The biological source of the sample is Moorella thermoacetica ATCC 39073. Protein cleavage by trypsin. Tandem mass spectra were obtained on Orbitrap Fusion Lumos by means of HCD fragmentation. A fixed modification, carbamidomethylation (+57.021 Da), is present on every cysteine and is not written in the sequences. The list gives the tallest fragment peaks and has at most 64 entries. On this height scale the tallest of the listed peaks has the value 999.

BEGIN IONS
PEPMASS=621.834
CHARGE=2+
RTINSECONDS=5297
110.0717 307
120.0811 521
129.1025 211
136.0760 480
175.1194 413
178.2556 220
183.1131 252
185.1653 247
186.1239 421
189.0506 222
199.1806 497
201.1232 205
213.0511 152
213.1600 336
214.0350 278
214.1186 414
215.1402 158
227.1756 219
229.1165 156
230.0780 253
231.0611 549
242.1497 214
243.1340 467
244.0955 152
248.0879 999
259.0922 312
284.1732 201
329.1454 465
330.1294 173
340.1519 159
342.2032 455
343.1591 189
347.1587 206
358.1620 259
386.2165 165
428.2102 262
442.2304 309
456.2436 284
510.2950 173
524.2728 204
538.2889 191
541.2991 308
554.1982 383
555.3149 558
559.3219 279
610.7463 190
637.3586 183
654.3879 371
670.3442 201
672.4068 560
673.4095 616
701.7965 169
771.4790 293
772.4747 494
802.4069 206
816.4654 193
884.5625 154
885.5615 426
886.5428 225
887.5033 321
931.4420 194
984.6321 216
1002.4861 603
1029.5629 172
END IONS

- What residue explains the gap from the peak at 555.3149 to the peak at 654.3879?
  Measured gap 99.0730 versus residue mass 99.0684: a match to valine (V).

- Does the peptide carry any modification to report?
  Negative.

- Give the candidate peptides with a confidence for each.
  LIDNVVLEVND
Match probability: 0.99

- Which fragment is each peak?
  248.0879 is y2, 555.3149 is b5, 231.0611 is y2-NH3, 199.1806 is a2, 329.1454 is y3-H2O, 342.2032 is b3, 654.3879 is b6, 442.2304 is internal IDNV, 456.2436 is b4, 230.0780 is y2-H2O, 227.1756 is b2, 347.1587 is y3, 670.3442 is y6-H2O, 538.2889 is b5-NH3, 343.1591 is internal IDN, 637.3586 is b6-NH3, 330.1294 is y3-NH3
Probable second peptide in the scan: EEVLVIAEALR (2+, m/z 621.36): 175.1194 is y1, 259.0922 is b2, 358.1620 is b3, 559.3219 is y5, 672.4068 is y6, 771.4790 is y7, 884.5625 is y8